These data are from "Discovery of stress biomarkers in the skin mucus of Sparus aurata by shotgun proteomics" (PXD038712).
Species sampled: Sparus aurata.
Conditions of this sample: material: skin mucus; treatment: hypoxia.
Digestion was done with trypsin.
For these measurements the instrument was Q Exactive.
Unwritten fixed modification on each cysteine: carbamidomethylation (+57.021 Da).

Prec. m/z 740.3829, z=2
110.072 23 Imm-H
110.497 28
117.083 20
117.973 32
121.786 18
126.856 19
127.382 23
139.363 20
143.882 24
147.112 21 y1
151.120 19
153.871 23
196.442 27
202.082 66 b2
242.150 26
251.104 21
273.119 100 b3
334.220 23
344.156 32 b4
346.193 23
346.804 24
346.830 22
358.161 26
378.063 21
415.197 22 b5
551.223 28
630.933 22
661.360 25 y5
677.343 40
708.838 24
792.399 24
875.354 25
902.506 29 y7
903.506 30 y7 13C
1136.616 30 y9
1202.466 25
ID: SNAAAYLQHLTYK
Match confidence: very high
Alternative assignments: n/a
Modified residues: none
Elemental formula: C67H102N18O20
Monoisotopic mass: 1478.7518 Da
Precursor error: -0.4 ppm
Intensity explained: 38%
Cleavages seen: 7 of 12
From protein: Catenin delta 1 (CTNND1, A0A671YTA6)
Protein's organism: Sparus aurata
Stretches of unproven order: S1-N2, L7-Q8, H9-Y12